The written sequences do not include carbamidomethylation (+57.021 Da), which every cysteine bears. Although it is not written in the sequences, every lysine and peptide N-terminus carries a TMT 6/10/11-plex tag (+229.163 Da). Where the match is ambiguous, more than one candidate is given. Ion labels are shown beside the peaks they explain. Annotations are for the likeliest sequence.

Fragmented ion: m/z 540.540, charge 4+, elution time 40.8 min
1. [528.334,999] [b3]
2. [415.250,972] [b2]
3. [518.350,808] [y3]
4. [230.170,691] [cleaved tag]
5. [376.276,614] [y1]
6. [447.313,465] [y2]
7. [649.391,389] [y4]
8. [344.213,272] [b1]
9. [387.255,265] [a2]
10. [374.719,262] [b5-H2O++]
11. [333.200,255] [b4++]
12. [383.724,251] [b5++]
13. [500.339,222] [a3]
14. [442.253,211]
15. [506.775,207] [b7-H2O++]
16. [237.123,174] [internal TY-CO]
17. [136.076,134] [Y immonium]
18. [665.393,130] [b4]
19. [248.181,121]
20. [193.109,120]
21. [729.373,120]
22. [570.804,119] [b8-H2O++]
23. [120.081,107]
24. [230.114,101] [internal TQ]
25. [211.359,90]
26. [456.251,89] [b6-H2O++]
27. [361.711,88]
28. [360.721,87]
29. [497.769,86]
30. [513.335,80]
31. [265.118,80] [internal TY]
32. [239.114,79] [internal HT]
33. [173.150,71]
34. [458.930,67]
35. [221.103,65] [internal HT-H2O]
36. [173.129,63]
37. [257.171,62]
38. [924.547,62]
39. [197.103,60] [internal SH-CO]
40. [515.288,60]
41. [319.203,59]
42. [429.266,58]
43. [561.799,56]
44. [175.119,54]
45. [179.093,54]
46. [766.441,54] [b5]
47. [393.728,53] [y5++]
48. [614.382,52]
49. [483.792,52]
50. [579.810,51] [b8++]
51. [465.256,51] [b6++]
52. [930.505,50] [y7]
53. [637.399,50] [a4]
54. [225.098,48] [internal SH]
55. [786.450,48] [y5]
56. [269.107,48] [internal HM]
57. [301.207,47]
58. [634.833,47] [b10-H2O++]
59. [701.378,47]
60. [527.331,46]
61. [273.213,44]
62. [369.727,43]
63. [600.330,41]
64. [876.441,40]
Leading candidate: NAIHTYTQAGSHMAAK
Probability correct: 99%
PTMs: only the fixed ones
Chemical formula: C88[13C]8H153N25[15N]2O27S
Monoisotopic mass: 2158.1359 Da
Intensity explained: 79%
Bond coverage: 13 of 15
Protein: Catalase (Cat, P24270)
Taxon: Mus musculus

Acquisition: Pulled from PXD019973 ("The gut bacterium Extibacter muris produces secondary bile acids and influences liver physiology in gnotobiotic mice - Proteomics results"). The sample was prepared from Mus musculus. Protein cleavage by trypsin. For these measurements the instrument was Q Exactive HF.